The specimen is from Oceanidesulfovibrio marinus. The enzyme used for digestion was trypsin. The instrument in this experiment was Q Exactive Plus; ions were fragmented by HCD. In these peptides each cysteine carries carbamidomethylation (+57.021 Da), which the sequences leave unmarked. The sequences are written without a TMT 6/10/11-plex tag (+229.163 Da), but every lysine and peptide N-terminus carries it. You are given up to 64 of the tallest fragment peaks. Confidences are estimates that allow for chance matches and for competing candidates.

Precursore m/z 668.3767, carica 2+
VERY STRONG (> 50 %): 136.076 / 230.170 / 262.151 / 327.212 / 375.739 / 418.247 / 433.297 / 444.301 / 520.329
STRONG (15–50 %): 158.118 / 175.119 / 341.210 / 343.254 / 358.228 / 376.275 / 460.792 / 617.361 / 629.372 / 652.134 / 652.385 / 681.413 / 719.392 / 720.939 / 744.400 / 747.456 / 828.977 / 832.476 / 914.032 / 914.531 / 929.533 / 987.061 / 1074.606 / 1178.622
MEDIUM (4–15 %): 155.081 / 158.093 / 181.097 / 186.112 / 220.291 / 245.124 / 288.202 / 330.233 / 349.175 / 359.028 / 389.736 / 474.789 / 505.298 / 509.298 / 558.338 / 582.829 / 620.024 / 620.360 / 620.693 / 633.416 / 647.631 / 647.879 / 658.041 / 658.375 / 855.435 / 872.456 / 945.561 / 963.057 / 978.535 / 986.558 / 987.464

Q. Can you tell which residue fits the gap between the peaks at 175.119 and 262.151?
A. The gap amounts to 87.032; the matching residue is serine (S) at residue mass 87.032.

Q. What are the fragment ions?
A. {"175.119": "y1 +R", "262.151": "y2 +S", "617.361": "y5 +LLE", "358.228": "b1 +Q", "505.298": "b2 +F", "719.392": "b4 +VD", "832.476": "b5 +L", "945.561": "b6 +L", "1074.606": "b7 +E", "158.093": "y1-NH3", "245.124": "y2-NH3", "330.233": "a1", "230.170": "intact tag"}

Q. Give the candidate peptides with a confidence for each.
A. QFVDLLESR
Chance of being right: 99%

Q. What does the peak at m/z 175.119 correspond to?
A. Peak m/z 175.119 -> y1: the last residue (R), charge 1+.

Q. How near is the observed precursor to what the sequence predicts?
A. The deviation from the calculated m/z of 668.3771 is -0.6 ppm.